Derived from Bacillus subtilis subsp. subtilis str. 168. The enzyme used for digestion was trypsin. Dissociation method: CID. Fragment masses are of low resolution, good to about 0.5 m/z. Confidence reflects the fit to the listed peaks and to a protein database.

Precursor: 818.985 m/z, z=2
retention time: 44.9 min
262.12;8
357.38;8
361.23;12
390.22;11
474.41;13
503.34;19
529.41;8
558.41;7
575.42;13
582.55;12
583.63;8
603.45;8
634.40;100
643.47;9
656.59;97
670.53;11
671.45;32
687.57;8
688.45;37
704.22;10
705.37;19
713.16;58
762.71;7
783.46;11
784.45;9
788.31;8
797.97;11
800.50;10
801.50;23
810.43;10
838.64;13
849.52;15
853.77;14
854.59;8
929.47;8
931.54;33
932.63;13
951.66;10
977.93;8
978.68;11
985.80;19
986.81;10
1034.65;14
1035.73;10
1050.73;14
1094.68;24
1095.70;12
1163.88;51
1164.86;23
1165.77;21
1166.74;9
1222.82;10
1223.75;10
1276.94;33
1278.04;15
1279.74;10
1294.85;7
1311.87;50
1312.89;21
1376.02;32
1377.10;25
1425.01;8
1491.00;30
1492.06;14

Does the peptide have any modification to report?
Negative.

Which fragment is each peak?
262.12,y2
361.23,y3
474.41,y4
582.55,b10 2+
603.45,y5
634.40,b6-H2O
656.59,y11 2+
688.45,b12 2+
704.22,y12-H2O 2+
713.16,y12 2+
762.71,y13 2+
810.43,precursor-H2O 2+
985.80,y8
986.81,y8 13C
1034.65,b9
1035.73,b9 13C
1163.88,b10
1164.86,b10 13C
1276.94,b11
1278.04,b11 13C
1294.85,y11-NH3
1311.87,y11
1312.89,y11 13C
1376.02,b12
1377.10,b12 13C
1425.01,y12
1491.00,b13
1492.06,b13 13C

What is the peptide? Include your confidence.
IVIPNDRILEIVDK - very strong